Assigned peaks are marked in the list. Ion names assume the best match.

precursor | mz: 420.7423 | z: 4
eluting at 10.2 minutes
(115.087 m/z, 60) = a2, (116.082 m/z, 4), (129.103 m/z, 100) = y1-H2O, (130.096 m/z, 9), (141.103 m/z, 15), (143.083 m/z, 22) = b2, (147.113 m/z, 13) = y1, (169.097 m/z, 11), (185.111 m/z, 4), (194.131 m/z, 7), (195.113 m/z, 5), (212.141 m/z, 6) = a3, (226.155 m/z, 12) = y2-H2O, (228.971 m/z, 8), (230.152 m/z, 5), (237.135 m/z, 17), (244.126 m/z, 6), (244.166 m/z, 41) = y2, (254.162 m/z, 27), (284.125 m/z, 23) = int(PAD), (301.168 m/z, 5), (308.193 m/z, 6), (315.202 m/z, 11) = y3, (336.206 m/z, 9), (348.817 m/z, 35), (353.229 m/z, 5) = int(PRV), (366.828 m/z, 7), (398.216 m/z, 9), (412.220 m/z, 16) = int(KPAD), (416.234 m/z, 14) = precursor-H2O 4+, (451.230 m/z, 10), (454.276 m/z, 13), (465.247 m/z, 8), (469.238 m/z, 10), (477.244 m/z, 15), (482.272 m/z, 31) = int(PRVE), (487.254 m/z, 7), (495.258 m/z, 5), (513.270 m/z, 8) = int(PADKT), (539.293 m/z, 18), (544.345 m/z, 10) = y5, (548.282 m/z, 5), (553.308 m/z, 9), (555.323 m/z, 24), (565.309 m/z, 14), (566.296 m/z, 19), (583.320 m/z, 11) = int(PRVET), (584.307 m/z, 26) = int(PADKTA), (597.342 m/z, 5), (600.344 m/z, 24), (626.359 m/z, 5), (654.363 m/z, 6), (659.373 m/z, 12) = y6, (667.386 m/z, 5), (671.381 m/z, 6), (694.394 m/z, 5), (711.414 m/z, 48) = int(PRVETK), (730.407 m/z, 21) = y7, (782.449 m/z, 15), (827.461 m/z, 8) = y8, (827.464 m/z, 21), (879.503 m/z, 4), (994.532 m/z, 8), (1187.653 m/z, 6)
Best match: AAPRVETKPADKTAPK (0.99)
Modifications: none; Precursor error: +2.1 ppm; Intensity explained: 53%; Backbone bonds with an ion: 8 of 15; Protein: 2-oxoglutarate dehydrogenase E1/E2 component (odhA, Q8NRC3); Location: 72-87; Order not fixed by the main ion series: P3-K8, K12-T13

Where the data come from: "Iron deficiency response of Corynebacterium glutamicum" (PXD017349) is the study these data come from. Material from Corynebacterium glutamicum ATCC 13032 was analysed. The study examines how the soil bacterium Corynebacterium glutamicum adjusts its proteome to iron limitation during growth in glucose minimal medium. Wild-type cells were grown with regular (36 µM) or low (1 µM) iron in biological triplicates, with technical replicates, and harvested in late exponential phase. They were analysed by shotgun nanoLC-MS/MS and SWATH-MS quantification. Experimental condition: strain: ATCC 13032; genotype: wild type; material: cells; medium: glucose minimal medium; time: late exponential phase; treatment: regular iron; dose: 36 µM iron. Digestion of the proteins employed trypsin. The mass spectrometer used for acquisition was TripleTOF 6600.